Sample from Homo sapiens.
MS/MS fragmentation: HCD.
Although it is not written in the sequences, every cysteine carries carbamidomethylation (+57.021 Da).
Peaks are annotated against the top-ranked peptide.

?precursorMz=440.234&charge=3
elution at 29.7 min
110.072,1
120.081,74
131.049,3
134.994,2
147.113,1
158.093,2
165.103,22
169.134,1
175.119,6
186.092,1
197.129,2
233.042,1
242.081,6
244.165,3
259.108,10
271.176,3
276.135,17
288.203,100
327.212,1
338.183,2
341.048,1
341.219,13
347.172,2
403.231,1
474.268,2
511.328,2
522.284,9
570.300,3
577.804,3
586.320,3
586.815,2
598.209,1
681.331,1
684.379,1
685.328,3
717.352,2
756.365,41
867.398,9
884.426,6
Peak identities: y1 = 175.12 | y2 = 288.20 | y3 = 403.23 | y4 = 474.27 | y6 = 717.35 | y9 2+ = 522.28 | b2 = 276.14 | b3 = 347.17 | y1-NH3 = 158.09 | y2-NH3 = 271.18 | y10-NH3 2+ = 577.80 | b2-NH3 = 259.11 | int AVR = 327.21 | immonium F = 120.08
Best candidate: FQAVRNEADLR
Assignment confidence: secure, 99%
Modifications: none
Theoretical neutral mass: 1317.6789 Da
Matched intensity: 64%
Species: Homo sapiens
Neutral mass: 1317.680 Da